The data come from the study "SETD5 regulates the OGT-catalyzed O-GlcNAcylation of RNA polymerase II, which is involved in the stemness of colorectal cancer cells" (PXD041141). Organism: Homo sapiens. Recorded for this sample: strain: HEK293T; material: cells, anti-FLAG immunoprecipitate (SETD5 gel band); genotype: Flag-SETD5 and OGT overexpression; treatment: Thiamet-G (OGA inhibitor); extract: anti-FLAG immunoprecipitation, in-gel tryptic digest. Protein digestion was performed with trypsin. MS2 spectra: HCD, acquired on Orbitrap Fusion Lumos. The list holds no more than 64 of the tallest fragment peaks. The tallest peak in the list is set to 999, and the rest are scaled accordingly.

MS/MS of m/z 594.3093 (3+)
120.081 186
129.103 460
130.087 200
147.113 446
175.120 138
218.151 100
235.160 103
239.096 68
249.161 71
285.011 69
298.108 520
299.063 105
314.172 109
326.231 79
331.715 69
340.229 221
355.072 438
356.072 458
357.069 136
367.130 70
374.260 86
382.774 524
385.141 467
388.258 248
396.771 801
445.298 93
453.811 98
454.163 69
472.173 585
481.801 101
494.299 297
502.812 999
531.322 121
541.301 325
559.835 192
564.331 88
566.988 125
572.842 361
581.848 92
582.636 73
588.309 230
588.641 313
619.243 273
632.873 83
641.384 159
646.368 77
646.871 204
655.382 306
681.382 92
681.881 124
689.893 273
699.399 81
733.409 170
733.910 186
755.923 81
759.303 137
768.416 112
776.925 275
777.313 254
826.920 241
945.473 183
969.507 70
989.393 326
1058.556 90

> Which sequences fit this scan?
RRRPLLPDGTFSSC[Trioxidation]K (good, 90%)

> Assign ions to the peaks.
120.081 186 imm F
129.103 460 y1-H2O
130.087 200 y1-NH3
147.113 446 y1
175.120 138 unknown
218.151 100 unknown
235.160 103 b3++
239.096 68 unknown
249.161 71 unknown
285.011 69 unknown
298.108 520 y2
299.063 105 unknown
314.172 109 unknown
326.231 79 unknown
331.715 69 b5-NH3++
340.229 221 b5++
355.072 438 unknown
356.072 458 unknown
357.069 136 unknown
367.130 70 y3-H2O
374.260 86 unknown
382.774 524 unknown
385.141 467 y3
388.258 248 b6-NH3++
396.771 801 b6++
445.298 93 b7++
453.811 98 unknown
454.163 69 y4-H2O
472.173 585 y4
481.801 101 unknown
494.299 297 b8-NH3++
502.812 999 b8++
531.322 121 b9++
541.301 325 unknown
559.835 192 unknown
564.331 88 unknown
566.988 125 unknown
572.842 361 b10-H2O++
581.848 92 b10++
582.636 73 unknown
588.309 230 parent-H2O+++
588.641 313 parent-NH3+++
619.243 273 y5
632.873 83 unknown
641.384 159 unknown
646.368 77 unknown
646.871 204 b11-NH3++
655.382 306 b11++
681.382 92 unknown
681.881 124 unknown
689.893 273 b12-H2O++
699.399 81 unknown
733.409 170 b13-H2O++
733.910 186 b13-H2O++ M+1
755.923 81 unknown
759.303 137 y7-H2O
768.416 112 unknown
776.925 275 unknown
777.313 254 y7
826.920 241 unknown
945.473 183 unknown
969.507 70 unknown
989.393 326 y9
1058.556 90 unknown